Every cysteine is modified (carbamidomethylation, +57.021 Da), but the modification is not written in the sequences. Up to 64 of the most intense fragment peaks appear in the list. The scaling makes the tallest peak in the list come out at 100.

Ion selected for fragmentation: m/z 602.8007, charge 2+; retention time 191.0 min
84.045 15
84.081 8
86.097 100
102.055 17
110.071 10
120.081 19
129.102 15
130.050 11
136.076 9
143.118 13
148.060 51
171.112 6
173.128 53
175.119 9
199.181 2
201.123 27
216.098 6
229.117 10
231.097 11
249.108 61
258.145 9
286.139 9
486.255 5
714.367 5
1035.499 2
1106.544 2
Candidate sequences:
1. SLGIDIDLETE: 0.99
Molecular formula: C51H85N11O22; Error: -0.2 ppm; Explained intensity: 83%; Organism: Pseudomonas putida; Precursor neutral mass: 1203.587 Da; Stretches of unproven order: S1-L2, I4-D5, I6-D7, L8-E9
Marked peaks:
84.045	immonium E-18
86.097	immonium L/I
102.055	immonium E
130.050	y1-18
143.118	int. LG-28
148.060	y1
171.112	int. LG
173.128	a2
201.123	b2
229.117	int. ID
231.097	y2-18
249.108	y2
258.145	b3
286.139	int. GID
486.255	b5
714.367	b7

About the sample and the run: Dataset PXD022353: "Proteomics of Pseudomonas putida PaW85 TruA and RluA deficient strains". The specimen is from Pseudomonas putida KT2440. The sample: strain: PaW85 (KT2440 isogenic); material: whole cells; genotype: truA deletion; medium: M9 glucose + casamino acids; time: mid-log phase. Digestion was done with trypsin. The instrument used was LTQ Orbitrap XL.